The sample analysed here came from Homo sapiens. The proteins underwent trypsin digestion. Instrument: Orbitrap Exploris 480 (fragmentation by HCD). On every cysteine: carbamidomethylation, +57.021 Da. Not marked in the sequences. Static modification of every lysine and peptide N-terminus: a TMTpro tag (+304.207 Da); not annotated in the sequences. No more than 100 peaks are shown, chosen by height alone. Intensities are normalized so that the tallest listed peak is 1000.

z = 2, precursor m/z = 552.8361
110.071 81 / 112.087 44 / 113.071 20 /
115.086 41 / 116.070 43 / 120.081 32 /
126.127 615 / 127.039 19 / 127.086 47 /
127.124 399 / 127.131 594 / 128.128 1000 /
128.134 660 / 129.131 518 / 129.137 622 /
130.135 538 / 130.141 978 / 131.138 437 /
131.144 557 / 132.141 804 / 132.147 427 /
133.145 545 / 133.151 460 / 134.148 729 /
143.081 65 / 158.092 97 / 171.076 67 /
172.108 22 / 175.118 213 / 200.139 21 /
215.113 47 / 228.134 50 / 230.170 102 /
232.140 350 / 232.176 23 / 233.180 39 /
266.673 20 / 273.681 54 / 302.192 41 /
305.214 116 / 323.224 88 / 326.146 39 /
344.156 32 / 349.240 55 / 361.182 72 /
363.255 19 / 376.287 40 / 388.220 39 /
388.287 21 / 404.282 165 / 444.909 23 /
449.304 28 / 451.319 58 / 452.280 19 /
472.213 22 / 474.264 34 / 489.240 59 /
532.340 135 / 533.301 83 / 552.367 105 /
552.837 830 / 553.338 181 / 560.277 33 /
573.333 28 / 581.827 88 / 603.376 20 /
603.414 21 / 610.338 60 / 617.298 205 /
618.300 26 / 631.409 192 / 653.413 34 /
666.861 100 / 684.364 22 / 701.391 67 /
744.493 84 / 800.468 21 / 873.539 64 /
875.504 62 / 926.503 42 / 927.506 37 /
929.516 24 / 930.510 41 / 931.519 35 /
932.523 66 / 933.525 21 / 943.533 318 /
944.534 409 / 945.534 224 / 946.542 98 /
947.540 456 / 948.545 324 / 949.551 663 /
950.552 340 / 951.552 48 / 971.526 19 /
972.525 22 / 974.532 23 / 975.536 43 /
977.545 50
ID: VQVIEGR (confident, 99%)
Molecular formula: C42[13C]7H86N12[15N]2O14; Precursor mass error: -4.3 ppm; Share of listed intensity explained: 70%; Bonds covered: 6 of 6; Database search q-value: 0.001; Protein: Dysferlin (DYSF, O75923); Protein positions: 224-230; Species: Homo sapiens; Neutral mass: 1103.658 Da
Fragment ions:
112.087: immonium R-NH3
126.127: reporter
127.124: reporter
127.131: reporter
128.128: reporter
128.134: reporter
129.131: reporter
129.137: reporter
130.135: reporter
130.141: reporter
131.138: reporter
131.144: reporter
132.141: reporter
132.147: reporter
133.145: reporter
133.151: reporter
134.148: reporter
158.092: y1-NH3
175.118: y1
215.113: y2-NH3
232.140: y2
305.214: tag ion
344.156: y3-NH3
361.182: y3
376.287: a1
404.282: b1
474.264: y4
532.340: b2
552.837: precursor 2+
553.338: precursor 2+ iso1
573.333: y5
603.414: a3
631.409: b3
684.364: y6-NH3
701.391: y6
744.493: b4
873.539: b5